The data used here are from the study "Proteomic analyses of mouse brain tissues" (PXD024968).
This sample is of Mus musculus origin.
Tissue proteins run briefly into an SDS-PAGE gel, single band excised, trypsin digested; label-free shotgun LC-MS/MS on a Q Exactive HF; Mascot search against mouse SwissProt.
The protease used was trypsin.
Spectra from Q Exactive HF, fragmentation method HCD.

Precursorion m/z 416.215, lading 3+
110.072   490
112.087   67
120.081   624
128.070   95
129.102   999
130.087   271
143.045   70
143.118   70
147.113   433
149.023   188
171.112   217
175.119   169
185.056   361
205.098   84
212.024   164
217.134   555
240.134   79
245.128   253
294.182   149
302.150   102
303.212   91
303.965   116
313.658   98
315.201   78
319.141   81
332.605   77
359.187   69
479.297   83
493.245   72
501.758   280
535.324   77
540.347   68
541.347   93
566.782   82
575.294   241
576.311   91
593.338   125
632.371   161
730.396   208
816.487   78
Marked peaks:
110.072  imm. H
120.081  imm. F
129.102  y(1)-H2O
130.087  y(1)-NH3
147.113  y(1)
205.098  int FG
217.134  a(2)
245.128  b(2)
294.182  y(2)
302.150  b(3)
319.141  b(6)-NH3++
479.297  y(3)
493.245  y(8)-NH3++
501.758  y(8)++
566.782  y(9)-NH3++
575.294  y(9)++
576.311  y(4)-NH3
593.338  y(4)
730.396  y(5)
Proposed peptide: PFGNTHNK(cam)FK
Certainty: 0.90
Alternative assignments: none in contention
Theoretical neutral mass: 1245.6255 Da
Backbone bonds with an ion: 8 of 9
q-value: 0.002
Protein match: Creatine kinase M-type (Ckm, P07310)
Residues whose order the peaks leave open: N4-T5